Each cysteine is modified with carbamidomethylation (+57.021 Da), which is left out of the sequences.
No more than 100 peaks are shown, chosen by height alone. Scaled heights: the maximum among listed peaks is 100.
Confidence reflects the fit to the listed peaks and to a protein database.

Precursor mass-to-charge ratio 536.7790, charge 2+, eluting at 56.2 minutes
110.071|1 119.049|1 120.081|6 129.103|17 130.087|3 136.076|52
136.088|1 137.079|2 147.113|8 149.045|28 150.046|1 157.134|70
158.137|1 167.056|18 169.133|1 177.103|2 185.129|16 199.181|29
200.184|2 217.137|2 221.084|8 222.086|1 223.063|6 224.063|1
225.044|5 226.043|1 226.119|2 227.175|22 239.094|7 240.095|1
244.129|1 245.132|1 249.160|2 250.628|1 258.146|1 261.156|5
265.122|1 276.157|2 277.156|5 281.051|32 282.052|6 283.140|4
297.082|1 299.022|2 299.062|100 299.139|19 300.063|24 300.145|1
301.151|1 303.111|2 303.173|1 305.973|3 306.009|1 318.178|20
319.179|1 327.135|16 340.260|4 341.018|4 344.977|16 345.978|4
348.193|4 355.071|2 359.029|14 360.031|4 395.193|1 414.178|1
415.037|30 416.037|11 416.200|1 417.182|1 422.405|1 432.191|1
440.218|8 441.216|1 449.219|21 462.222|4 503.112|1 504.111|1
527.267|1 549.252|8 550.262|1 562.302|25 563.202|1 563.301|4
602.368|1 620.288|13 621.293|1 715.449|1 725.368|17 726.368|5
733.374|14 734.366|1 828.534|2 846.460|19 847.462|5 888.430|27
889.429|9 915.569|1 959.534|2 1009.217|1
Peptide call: AIYYLMGNK
Match probability: 99%
Other candidates: n/a
Chemical formula: C50H77N11O13S | Mass error: +1.1 ppm | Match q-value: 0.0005 | Source protein: Uncharacterized protein (CD630_03100, Q18D55) | Location: 299-307 | Species: Clostridioides difficile | Observed mass: 1071.543 Da | Residues whose order the peaks leave open: A1-I2
Identified fragments: 129.103: y1-H2O; 130.087: y1-NH3; 136.076: immonium Y; 137.079: immonium Y isotope; 147.113: y1; 157.134: a2; 158.137: a2 isotope; 185.129: b2; 244.129: y2-NH3; 261.156: y2; 301.151: y3-NH3; 303.111: int. MGN; 318.178: y3; 319.179: y3 isotope; 348.193: b3; 432.191: y4-NH3; 440.218: int. IYY; 449.219: y4; 562.302: y5; 563.301: y5 isotope; 725.368: y6; 726.368: y6 isotope; 888.430: y7; 889.429: y7 isotope

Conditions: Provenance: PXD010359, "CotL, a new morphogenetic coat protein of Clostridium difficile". Origin (species): Clostridioides difficile 630. Recorded for this sample: strain: 630; material: spores; extract: total spore proteins, urea 8 M. The proteins were cleaved with trypsin. Measured on Q Exactive HF (HCD).